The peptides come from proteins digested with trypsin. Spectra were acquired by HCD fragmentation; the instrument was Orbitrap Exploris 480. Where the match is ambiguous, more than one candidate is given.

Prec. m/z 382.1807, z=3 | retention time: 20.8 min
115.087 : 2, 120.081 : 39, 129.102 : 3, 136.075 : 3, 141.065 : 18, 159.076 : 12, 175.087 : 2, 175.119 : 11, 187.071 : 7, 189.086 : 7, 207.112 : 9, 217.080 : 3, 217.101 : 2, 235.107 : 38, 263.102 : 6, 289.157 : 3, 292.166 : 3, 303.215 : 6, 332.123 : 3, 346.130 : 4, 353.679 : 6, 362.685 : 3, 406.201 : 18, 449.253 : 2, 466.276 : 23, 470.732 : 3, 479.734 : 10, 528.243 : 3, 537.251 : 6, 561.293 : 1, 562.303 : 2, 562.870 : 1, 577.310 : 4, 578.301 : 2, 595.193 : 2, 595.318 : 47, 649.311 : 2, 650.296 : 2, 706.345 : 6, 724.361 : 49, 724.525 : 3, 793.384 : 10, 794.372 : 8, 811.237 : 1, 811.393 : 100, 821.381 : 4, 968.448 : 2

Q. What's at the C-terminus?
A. It is arginine (R).

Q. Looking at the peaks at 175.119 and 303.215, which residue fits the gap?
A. Peak-to-peak difference 128.096; matches lysine (K), residue mass 128.095.

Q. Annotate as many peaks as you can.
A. 120.081 (F immonium), 136.075 (Y immonium), 159.076 (a2), 175.119 (y1), 187.071 (b2), 189.086 (internal SE-CO), 207.112 (internal FS-CO), 217.080 (internal SE), 235.107 (internal FS), 263.102 (internal DF), 289.157 (y4-H2O^2), 292.166 (internal YK), 303.215 (y2), 353.679 (y5-H2O^2), 362.685 (y5^2), 406.201 (y6^2), 449.253 (y3-NH3), 466.276 (y3), 470.732 (y7-H2O^2), 479.734 (y7^2), 528.243 (y8-H2O^2), 537.251 (y8^2), 577.310 (y4-H2O), 595.318 (y4), 706.345 (y5-H2O), 724.361 (y5), 793.384 (y6-H2O), 794.372 (y6-NH3), 811.393 (y6)

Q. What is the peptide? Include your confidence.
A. ADFSEEYKR
Reliability: 99%

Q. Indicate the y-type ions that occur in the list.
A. y1, y2, y3, y4, y5, y6, y7 and y8.

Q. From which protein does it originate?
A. 2',3'-cyclic-nucleotide 3'-phosphodiesterase (Cnp, P13233), residues 94 to 102.

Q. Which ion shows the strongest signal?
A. It is y6 at m/z 811.393: the last 6 residues (SEEYKR), charge 1+.